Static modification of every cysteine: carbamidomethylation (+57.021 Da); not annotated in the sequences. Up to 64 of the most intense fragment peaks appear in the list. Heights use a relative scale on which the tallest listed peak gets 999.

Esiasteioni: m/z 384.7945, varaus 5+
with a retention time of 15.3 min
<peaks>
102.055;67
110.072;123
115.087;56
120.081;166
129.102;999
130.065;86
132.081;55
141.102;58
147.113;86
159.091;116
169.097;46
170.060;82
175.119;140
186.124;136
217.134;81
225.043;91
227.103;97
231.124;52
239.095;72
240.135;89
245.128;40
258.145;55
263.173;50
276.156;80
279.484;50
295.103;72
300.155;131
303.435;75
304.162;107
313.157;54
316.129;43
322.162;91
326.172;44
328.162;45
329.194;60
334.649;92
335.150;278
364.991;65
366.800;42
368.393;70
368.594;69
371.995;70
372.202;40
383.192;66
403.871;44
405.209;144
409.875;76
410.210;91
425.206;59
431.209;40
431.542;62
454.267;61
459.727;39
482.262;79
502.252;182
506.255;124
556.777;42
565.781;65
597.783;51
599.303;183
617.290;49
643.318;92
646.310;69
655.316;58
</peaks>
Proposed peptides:
1. GKWEKPFEM(+15.99)KHTTER (confidence 99%)
Mods: oxidation on M9; Molecular formula: C85H130N24O25S; Calculated mass: 1918.9360 Da; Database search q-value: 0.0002; From protein: Alpha-1-antiproteinase (SERPINA1, P34955); Protein positions: 214-228; Organism: Bos taurus; Neutral mass: 1918.936 Da; Order not fixed by the main ion series: G1-K2, E4-K5, F7-E8, M9-K10
Matched peaks: 102.055: Imm-E, 110.072: Imm-H, 120.081: Imm-F, 159.091: Imm-W, 169.097: b2-NH3, 175.119: y1, 186.124: b2, 304.162: y2, 313.157: y5-H2O(2+), 322.162: y5(2+), 371.995: prec-CH4SO(5+), 372.202: b3, 405.209: y3, 431.209: y10(3+), 431.542: y10(3+) 13C, 459.727: y7(2+), 506.255: y4, 565.781: y9-CH4SO(2+), 597.783: y9(2+), 643.318: y5, 646.310: y10(2+)

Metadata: The study covers Homo sapiens and Mycobacterium tuberculosis H37Rv. Experimental condition: material: exhaled breath condensate; extract: total protein, trypsin digest. Enzymatic digestion was performed using trypsin. Source instrument: Q Exactive HF-X.